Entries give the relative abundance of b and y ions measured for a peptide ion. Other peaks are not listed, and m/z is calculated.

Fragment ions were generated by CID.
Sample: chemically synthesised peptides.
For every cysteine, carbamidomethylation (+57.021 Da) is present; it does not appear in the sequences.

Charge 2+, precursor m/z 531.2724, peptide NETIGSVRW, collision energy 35
205.0972 14 y1
244.0928 30 b2
345.1405 17 b3
361.1983 13 y2
409.7296 2 y7^2
429.2274 12 b8^2
458.2245 13 b4
460.2667 8 y3
474.2509 4 y8^2
515.2460 6 b5
547.2987 11 y4
602.2780 2 b6
604.3202 100 y5
701.3464 3 b7
717.4042 41 y6
818.4519 58 y7
857.4476 28 b8

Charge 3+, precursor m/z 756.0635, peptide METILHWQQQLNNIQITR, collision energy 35
259.1583 1 y4^2
261.0904 6 b2
276.1666 20 y2
362.1380 4 b3
363.1862 1 b6^2
372.7218 3 y6^2
389.2507 21 y3
429.7432 4 y7^2
456.2258 2 b7^2
475.2221 4 b4
486.2853 5 y8^2
517.3093 73 y4
520.2551 6 b8^2
550.3146 5 y9^2
584.2844 25 b9^2
588.3062 5 b5
614.3439 13 y10^2
630.3933 35 y5
648.3137 70 b10^2
678.3731 5 y11^2
704.8557 74 b11^2
725.3651 14 b6
744.4363 88 y6
761.8772 2 b12^2
771.4128 5 y12^2
818.8987 38 b13^2
839.9423 8 y13^2
858.4792 100 y7
875.4407 91 b14^2
896.4843 15 y14^2
911.4444 6 b7
939.4700 32 b15^2
953.0263 5 y15^2
971.5632 34 y8
996.0120 52 b16^2
1003.5502 49 y16^2
1039.5029 26 b8
1046.5359 16 b17^2
1068.0714 13 y17^2
1099.6218 13 y9
1167.5615 15 b9
1227.6804 4 y10
1295.6201 8 b10
1408.7042 3 b11

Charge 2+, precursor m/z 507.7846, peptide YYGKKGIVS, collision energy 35
205.1183 5 y2
327.1339 28 b2
344.7213 7 y7^2
384.1554 3 b3
405.7291 3 b7^2
426.2529 33 y8^2
455.2633 48 b8^2
631.4138 3 y6
640.3453 1 b5
688.4352 100 y7
697.3668 1 b6
810.4509 16 b7
851.4985 5 y8
909.5193 4 b8

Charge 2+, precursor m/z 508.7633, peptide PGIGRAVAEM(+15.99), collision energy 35
155.0815 9 b2
166.0532 32 y1
241.1477 1 b5^2
268.1656 7 b3
276.6663 25 b6^2
295.0958 11 y2
325.1870 1 b4
326.2005 5 b7^2
361.7190 9 b8^2
366.1329 36 y3
426.2403 47 b9^2
431.7262 3 y8^2
460.2369 2 y9^2
465.2014 4 y4
481.2881 11 b5
536.2385 3 y5
552.3253 8 b6
651.3937 100 b7
692.3396 3 y6
722.4308 60 b8
749.3610 38 y7
851.4734 69 b9
862.4451 15 y8
919.4666 20 y9

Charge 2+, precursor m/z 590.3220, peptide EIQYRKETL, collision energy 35
233.1496 21 y2
243.1339 12 b2
323.6978 1 y5^2
362.1922 3 y3
371.1925 9 b3
405.2294 4 y6^2
409.7296 6 b6^2
469.2587 65 y7^2
474.2509 45 b7^2
490.2871 13 y4
524.7747 100 b8^2
525.8007 83 y8^2
534.2559 88 b4
646.3882 25 y5
690.3569 13 b5
809.4516 63 y6
818.4519 28 b6
937.5101 51 y7
947.4945 26 b7
1048.5422 3 b8

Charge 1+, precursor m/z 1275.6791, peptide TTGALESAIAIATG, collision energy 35
573.2878 3 b6
703.3985 1 y8
731.3570 6 b8
844.4411 18 b9
915.4782 42 b10
1016.5623 3 y11
1028.5623 100 b11
1099.5994 54 b12
1200.6471 99 b13

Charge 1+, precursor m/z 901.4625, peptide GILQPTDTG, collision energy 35
284.1969 1 b3
412.2554 9 b4
490.2144 100 y5
509.3082 2 b5
610.3559 7 b6
618.2729 9 y6
725.3828 29 b7
731.3570 4 y7
826.4305 42 b8

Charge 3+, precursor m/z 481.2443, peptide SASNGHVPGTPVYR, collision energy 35
159.0764 14 b2
169.5948 2 y2^2
246.1084 3 b3
267.6554 65 y4^2
318.1792 8 y5^2
327.1537 9 b7^2
338.1823 8 y2
375.6801 3 b8^2
395.2163 30 y7^2
417.1729 17 b5
437.2507 18 y3
444.7505 5 y8^2
454.7147 62 b10^2
534.3035 65 y4
541.7907 6 y10^2
552.7753 3 b12^2
554.2318 3 b6
598.8122 12 y11^2
634.3069 15 b13^2
635.3511 11 y5
642.3282 100 y12^2
653.3002 15 b7
677.8467 3 y13^2
692.3726 3 y6
789.4254 12 y7
908.4221 20 b10

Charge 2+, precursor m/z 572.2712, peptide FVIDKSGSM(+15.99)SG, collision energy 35
247.1441 30 b2
310.1067 1 y3
360.2282 6 b3
397.1388 3 y4
449.2028 17 y9^2
454.1602 3 y5
475.2551 5 b4
491.2391 6 b9^2
498.7370 4 y10^2
534.7551 22 b10^2
541.1923 19 y6
603.3501 4 b5
669.2872 7 y7
690.3821 4 b6
747.4036 3 b7
784.3141 29 y8
834.4356 3 b8
897.3982 100 y9
981.4710 6 b9
996.4666 2 y10